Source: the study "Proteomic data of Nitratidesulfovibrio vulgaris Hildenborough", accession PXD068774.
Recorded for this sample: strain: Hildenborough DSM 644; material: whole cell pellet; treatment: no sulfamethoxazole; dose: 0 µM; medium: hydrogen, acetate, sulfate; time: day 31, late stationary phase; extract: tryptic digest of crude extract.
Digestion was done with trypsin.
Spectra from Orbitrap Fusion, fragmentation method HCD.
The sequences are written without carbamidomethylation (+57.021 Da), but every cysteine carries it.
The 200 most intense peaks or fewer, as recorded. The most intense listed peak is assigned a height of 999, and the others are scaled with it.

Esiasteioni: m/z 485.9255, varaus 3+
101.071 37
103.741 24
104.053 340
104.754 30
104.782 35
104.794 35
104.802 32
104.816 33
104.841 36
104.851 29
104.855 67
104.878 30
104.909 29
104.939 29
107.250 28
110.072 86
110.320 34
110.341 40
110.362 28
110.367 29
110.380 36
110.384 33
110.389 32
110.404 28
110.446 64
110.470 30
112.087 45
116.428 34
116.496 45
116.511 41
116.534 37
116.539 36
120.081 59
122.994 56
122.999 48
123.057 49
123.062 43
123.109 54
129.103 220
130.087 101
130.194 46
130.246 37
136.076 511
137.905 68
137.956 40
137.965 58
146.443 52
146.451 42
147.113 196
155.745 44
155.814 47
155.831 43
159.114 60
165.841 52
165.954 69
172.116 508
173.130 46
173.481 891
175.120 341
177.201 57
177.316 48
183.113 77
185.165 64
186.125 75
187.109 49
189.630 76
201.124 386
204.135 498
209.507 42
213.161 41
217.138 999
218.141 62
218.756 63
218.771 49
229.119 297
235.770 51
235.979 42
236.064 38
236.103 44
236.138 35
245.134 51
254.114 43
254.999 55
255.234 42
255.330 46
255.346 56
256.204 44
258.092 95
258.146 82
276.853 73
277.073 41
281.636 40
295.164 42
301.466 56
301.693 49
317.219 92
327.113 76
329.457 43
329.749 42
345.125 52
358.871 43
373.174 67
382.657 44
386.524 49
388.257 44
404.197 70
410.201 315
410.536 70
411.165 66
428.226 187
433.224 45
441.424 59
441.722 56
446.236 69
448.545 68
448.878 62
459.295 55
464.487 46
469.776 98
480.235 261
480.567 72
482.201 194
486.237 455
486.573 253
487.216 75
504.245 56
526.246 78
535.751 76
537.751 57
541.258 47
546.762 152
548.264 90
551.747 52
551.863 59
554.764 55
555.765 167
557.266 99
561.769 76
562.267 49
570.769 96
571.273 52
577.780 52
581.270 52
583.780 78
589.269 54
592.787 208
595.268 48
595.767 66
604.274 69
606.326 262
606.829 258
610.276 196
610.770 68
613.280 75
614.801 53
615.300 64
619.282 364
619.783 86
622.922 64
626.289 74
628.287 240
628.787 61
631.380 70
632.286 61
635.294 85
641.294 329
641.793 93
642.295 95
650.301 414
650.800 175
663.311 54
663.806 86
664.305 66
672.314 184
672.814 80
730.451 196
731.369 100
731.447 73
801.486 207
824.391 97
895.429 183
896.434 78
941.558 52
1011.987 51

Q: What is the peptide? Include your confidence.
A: MITGDHAVTAAAIGK, 99%

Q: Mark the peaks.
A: 104.053 (imm(M)); 110.072 (imm(H)); 129.103 (y1-H2O); 130.087 (y1-NH3); 147.113 (y1); 159.114 (y3 2+); 186.125 (y2-H2O); 187.109 (y2-NH3); 204.135 (y2); 217.138 (a2); 218.141 (a2 isotope); 245.134 (b2); 317.219 (y3); 388.257 (y4); 404.197 (b8-H2O 2+); 411.165 (int(TGDH)); 459.295 (y5); 469.776 (y10 2+); 606.326 (y13 2+); 606.829 (y13 2+ isotope); 631.380 (y7); 730.451 (y8); 801.486 (y9)

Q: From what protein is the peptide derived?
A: Cation-transporting ATPase, E1-E2 family (DVU_1993, Q72AJ9), residues 574 to 588.